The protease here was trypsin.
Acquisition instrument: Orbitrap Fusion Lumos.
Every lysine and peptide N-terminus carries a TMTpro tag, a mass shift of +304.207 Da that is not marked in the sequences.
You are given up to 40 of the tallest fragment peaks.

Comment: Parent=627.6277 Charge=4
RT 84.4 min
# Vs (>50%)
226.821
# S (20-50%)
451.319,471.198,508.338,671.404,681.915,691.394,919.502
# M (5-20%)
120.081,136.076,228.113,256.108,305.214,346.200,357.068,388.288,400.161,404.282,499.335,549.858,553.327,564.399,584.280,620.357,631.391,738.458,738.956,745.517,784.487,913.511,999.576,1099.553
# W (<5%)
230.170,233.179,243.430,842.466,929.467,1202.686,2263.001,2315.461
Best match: VSQ(+0.98)ALDILTYTNKK 98%
PTMs: deamidation on Q3 | Monoisotopic mass: 2506.4828 Da | Mass error: -0.5 ppm | Explained intensity: 41% | Backbone bonds with an ion: 10 of 13 | Precursor neutral mass: 2506.482 Da
Matched peaks:
| m/z | ion |
|---|---|
| 919.502 | b(6) |
| 451.319 | y(1) |
| 691.394 | b(4) |
| 681.915 | y(6)^2 |
| 549.858 | y(4)^2 |
| 620.357 | b(3) |
| 499.335 | y(3)^2 |
| 631.391 | y(5)^2 |
| 136.076 | imm. Y |
| 305.214 | cleaved tag |
| 404.282 | b(1) |
| 738.956 | y(7)^2 iso1 |
| 738.458 | y(7)^2 |